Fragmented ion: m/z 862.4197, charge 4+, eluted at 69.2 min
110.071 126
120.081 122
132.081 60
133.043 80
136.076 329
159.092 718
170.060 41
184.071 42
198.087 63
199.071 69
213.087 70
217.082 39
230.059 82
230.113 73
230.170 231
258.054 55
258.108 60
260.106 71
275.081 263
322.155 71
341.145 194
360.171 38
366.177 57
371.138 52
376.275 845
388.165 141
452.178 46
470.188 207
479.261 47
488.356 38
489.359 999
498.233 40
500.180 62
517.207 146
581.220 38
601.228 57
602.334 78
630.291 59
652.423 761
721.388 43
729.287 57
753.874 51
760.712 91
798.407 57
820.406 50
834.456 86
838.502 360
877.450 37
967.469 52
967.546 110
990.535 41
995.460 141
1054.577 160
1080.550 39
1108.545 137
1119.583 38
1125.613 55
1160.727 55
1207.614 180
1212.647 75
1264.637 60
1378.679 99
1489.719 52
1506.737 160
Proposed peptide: C(cam)NLEIIDHIVGNQPDQEMQSASEWYLK(tmt)
Confidence in the match: 0.99
Elemental formula: C147[13C]4H233N38[15N]O49S2
Mass error: +0.3 ppm
Cleavages seen: 18 of 26
Source protein: 4-hydroxyphenylpyruvate dioxygenase (Hpd, P49429)
Position in protein: 176-202
Interpreted peaks: y1 376.275 | y2 489.359 | y3 652.423 | y4 838.502 | y5 967.546 | y6 1054.577 | y7 1125.613 | y8 1212.647 | b2 275.081 | b3 388.165 | b4 517.207 | b5 630.291 | b8 995.460 | b8²⁺ 498.233 | b9 1108.545 | b10 1207.614 | b11 1264.637 | b12 1378.679 | b13 1506.737 | b13²⁺ 753.874 | b2-NH3 258.054 | b3-NH3 371.138 | b4-NH3 500.180 | b13-NH3 1489.719 | a1 133.043 | a3 360.171 | a8 967.469 | a9 1080.550 | SE-H2O internal 199.071 | PD internal 213.087 | SE internal 217.082 | QE-CO internal 230.113 | QE internal 258.108 | MQ internal 260.106 | QPD internal 341.145 | IDH internal 366.177 | PDQE internal 470.188 | IIDH internal 479.261 | PDQEM internal 601.228 | PDQEMQ internal 729.287 | immonium H 110.071 | immonium Y 136.076 | immonium W 159.092 | whole tag 230.170

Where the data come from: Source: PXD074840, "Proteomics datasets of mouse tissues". The sample originates from Mus musculus. Sample details: strain: C57BL/6N; sex: male and female mixed in TMT set. The protease here was trypsin. Fragmentation was carried out by HCD, with Orbitrap Exploris 240 as the instrument.